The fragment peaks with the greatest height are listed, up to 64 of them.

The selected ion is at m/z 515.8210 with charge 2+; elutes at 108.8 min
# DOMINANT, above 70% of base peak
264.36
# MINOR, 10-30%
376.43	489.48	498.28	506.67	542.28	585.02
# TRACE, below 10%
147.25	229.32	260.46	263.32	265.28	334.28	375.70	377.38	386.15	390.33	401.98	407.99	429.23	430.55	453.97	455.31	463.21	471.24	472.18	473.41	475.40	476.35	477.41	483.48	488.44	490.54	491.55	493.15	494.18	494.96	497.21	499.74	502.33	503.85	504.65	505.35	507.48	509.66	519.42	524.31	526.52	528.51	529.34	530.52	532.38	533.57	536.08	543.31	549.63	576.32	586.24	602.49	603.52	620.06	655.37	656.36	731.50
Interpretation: DIAEIIK[TMT6plex]
Reliability: 95%
Other possibilities: none close
PTMs: a TMT 6/10/11-plex tag on K7; Theoretical neutral mass: 1029.6273 Da; Share of listed intensity explained: 32%; Cleavages seen: 4 of 6; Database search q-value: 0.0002; Protein: Laminin subunit gamma-1 (Lamc1, P02468); Observed mass: 1029.627 Da; Stretches of unproven order: D1-I2, A3-E4
Peaks accounted for: y2 (489.48), y1 (376.43), precursor-H2O 2+ (506.67), b5 (542.28), b6 (655.37), y5 2+ (401.98), b4 (429.23), y2 13C (490.54), y3 (602.49), y1 13C (377.38), b6 13C (656.36), b5 13C (543.31), y3 13C (603.52)

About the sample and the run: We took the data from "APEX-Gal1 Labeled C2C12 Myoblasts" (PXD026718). The sample was taken from Mus musculus. Experimental condition: strain: C2C12; material: myoblast cells; treatment: APEX-galectin-1 proximity labeling; extract: streptavidin enrichment of biotinylated proteins. For digestion, trypsin was used. Spectra from Orbitrap Fusion, fragmentation method CID. MS2 resolution: low (0.5 m/z tolerance).